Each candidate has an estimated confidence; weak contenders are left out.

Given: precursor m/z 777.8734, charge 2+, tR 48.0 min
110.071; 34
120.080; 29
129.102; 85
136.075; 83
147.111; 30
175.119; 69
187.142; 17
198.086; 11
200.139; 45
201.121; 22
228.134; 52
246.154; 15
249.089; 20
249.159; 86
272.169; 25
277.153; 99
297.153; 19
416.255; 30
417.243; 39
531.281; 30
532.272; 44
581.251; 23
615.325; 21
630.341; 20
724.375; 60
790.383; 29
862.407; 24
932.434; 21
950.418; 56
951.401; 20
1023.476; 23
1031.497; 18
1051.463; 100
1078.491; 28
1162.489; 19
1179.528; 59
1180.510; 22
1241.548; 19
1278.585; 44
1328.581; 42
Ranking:
1. IYVQTC[+57.0215]C[+57.0215]VDAVAR (secure, 99%)
Mods: carbamidomethylation on C6 and carbamidomethylation on C7
Error: -0.5 ppm
Explained intensity: 56%
Cleavages seen: 10 of 12
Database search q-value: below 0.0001
Order not fixed by the main ion series: I1-Y2, A10-V11
Fragment annotation:
ion	m/z
y9	1051.463
b2	277.153
a2	249.159
imm. Y	136.075
y1	175.119
y10	1179.528
y8	950.418
internal-VQ	228.134
internal-VQ-28	200.139
y11	1278.585
y4	416.255
y5	531.281
y7	790.383
y10-18^2	581.251
y6	630.341
y10-17	1162.489
y2	246.154

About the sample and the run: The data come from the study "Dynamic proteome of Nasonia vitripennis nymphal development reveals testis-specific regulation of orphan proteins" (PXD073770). The sample under study is from Nasonia vitripennis. Proteolytic enzyme: trypsin. Acquisition was done on Q Exactive HF.